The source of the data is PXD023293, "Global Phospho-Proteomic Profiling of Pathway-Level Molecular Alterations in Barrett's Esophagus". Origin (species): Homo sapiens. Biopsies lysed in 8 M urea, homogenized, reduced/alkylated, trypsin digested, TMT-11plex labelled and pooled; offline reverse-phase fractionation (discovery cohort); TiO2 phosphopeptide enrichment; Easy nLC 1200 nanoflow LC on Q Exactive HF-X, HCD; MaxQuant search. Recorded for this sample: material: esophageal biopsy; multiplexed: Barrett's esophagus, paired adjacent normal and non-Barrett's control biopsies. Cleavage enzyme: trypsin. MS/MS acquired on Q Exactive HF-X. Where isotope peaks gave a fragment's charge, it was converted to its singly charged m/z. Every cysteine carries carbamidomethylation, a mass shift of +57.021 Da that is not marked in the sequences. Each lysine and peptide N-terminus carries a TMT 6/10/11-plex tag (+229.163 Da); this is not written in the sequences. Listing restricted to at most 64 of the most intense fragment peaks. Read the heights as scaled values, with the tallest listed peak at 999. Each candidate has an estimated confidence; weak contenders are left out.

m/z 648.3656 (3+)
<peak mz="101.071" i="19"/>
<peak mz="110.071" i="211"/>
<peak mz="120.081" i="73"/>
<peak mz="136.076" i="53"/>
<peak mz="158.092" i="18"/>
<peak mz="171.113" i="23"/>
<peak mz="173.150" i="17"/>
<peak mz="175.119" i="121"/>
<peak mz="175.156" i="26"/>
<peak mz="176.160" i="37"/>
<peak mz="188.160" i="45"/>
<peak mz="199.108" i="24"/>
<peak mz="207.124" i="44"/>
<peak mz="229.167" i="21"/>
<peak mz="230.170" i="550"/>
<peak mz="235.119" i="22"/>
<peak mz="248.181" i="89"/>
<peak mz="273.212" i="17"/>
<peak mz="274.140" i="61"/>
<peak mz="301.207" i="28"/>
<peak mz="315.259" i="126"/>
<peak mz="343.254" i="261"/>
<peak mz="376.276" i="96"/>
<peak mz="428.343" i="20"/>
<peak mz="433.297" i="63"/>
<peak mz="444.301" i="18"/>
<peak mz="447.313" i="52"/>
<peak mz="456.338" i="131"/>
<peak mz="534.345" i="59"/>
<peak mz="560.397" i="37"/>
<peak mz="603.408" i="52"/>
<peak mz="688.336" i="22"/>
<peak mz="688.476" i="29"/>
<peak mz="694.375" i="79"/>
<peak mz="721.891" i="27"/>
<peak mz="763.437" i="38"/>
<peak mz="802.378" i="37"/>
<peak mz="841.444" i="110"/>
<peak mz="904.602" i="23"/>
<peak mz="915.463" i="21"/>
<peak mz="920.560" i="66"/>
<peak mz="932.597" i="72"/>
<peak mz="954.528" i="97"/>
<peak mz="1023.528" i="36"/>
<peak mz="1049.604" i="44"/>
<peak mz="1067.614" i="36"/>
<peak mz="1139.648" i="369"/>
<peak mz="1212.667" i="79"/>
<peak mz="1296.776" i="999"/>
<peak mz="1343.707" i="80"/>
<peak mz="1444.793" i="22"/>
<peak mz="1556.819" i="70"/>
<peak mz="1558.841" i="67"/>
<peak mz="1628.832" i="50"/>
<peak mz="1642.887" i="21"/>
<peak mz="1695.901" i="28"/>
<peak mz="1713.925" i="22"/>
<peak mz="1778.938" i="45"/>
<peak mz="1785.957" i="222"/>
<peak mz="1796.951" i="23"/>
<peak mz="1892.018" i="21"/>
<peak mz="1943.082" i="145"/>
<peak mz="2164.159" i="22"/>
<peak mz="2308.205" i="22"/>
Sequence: AFKDEYMVNLVR - strong, 90%
Molecular formula: C83[13C]8H145N19[15N]2O23S | Monoisotopic mass: 1942.0752 Da | Mass error: -0.1 ppm | Explained intensity: 26% | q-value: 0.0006 | Organism: Homo sapiens | Order taken from the database: F2-D4, L10-V11
Fragment assignments: 175.12 is y1 | 1023.53 is y8 | 1642.89 is y11 | 301.21 is b1 | 920.56 is b4 | 1049.60 is b5 | 1212.67 is b6 | 1343.71 is b7 | 721.89 is b8^2 | 1556.82 is b9 | 158.09 is y1-NH3 | 273.21 is a1 | 1943.08 is precursor | 120.08 is imm. F | 136.08 is imm. Y | 230.17 is whole tag